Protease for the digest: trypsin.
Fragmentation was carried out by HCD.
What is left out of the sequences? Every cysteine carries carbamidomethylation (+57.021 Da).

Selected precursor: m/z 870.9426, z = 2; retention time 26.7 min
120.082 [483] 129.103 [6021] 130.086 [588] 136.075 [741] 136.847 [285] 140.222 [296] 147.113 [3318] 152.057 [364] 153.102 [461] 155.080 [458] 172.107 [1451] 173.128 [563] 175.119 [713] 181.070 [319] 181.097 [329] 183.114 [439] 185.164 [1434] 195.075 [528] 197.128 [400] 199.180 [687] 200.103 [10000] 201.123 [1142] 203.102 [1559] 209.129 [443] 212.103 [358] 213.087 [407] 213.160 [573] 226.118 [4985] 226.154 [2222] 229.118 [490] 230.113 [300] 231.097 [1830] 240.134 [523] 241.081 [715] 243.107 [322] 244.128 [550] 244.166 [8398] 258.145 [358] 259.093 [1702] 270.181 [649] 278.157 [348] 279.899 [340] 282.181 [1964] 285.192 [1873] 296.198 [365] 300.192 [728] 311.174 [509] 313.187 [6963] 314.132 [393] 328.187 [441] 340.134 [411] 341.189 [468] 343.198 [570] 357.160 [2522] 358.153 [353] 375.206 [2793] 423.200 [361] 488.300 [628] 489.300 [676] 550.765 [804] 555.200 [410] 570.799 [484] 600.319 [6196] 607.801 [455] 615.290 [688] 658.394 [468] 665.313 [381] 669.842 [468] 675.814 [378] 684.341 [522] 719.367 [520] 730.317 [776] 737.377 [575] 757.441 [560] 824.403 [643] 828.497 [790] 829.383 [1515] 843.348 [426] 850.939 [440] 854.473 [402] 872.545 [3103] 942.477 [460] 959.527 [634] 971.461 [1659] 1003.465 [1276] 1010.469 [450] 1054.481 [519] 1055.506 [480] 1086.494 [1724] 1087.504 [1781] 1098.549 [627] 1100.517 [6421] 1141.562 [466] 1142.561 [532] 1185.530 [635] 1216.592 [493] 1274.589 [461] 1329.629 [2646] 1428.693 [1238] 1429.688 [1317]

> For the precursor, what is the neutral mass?
Evaluating 2 × (m/z − 1.00728) gives 1739.871 Da.

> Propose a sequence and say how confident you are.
{"[Carbamyl]-GVIVDKDFSHPQMPK": "99%"}

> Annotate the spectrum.
120.082,imm(F)
129.103,y1-H2O
130.086,y1-NH3
147.113,y1
172.107,a2
185.164,internal-VI-CO
200.103,b2
213.160,internal-VI
226.118,internal-PQ
226.154,y2-H2O
244.128,internal-DK
244.166,y2
285.192,a3
313.187,b3
328.187,internal-IVD
343.198,internal-VDK
357.160,internal-PQM
375.206,y3
600.319,y5
607.801,y10²⁺
665.313,y11²⁺
737.377,y6
824.403,y7
1086.494,y9
1087.504,y9+i
1141.562,b10
1142.561,b10+i
1329.629,y11
1428.693,y12
1429.688,y12+i

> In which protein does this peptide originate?
T-complex protein 1 subunit epsilon (CCT5, P48643), residues 227 to 241.

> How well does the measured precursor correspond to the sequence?
The error is +2.4 ppm, given a calculated m/z of 870.9405.

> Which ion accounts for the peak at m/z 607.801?
You are looking at y10²⁺ at m/z 607.801, which corresponds to the last 10 residues (KDFSHPQMPK), charge 2+.

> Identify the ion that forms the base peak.
The peak at m/z 200.103 comes from b2, that is, the first 2 residues (GV), charge 1+.